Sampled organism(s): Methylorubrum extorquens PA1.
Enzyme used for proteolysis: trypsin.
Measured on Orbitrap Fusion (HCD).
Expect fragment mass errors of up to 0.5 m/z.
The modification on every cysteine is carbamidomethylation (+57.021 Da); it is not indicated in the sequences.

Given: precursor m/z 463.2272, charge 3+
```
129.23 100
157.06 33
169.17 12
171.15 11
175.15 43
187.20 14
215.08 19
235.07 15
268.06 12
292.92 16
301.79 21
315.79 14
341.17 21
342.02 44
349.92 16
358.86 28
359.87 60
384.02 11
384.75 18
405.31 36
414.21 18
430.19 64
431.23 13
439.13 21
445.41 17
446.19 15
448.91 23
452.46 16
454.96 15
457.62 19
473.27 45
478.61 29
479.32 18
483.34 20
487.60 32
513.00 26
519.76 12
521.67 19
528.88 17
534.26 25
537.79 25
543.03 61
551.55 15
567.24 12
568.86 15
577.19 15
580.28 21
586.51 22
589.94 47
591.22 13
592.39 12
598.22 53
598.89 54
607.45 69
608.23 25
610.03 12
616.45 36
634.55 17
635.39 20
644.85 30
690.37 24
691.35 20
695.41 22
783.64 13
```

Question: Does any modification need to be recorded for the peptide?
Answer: Modified: yes (carbamylation on the N-terminus).

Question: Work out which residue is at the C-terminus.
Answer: Arginine, i.e. R.

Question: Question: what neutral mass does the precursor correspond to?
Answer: 1386.660 Da, which is the difference m/z − 1.00728 multiplied by 3.

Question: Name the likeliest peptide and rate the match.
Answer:
1) (carb)-IEQEQDDRRR: 90%

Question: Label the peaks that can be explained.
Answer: a1 (129.23), b1 (157.06), y1 (175.15), b3 (414.21), y7^2+ or y3 (487.60), b9^2+ (607.45), y9^2+ (616.45)